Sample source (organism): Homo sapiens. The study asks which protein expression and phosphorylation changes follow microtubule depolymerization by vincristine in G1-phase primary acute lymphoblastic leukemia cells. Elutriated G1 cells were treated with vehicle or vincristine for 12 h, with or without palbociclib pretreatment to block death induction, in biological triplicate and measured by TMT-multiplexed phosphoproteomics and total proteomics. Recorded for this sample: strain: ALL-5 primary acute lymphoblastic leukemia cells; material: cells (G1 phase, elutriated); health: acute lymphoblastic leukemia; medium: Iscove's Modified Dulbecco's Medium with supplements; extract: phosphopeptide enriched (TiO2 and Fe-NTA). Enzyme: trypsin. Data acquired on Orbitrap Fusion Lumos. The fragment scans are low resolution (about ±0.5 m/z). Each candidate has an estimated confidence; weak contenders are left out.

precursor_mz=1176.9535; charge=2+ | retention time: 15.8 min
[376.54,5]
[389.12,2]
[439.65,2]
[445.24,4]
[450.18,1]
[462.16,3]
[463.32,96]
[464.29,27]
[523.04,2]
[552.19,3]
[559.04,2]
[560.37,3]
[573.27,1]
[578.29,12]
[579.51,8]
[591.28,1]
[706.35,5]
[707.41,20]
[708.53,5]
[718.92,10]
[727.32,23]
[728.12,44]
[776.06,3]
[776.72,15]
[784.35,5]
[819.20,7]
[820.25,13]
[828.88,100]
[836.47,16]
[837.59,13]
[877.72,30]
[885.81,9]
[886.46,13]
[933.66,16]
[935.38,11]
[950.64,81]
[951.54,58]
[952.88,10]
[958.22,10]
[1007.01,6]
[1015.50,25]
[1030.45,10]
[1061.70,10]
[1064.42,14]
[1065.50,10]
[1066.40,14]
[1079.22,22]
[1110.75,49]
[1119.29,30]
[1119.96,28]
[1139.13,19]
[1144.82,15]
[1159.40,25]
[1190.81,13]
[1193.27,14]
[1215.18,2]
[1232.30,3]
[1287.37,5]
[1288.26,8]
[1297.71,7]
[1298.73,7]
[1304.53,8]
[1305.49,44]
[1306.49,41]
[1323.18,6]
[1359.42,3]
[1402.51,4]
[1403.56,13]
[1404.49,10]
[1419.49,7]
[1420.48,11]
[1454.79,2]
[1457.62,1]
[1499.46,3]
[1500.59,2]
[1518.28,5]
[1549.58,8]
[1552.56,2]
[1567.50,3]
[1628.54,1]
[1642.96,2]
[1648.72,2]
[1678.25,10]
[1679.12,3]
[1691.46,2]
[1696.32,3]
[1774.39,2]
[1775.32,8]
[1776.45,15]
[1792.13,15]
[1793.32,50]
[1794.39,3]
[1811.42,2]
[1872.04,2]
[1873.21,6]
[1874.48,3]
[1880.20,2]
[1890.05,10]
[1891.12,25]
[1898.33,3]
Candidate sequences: no confident match
Observed mass: 2351.892 Da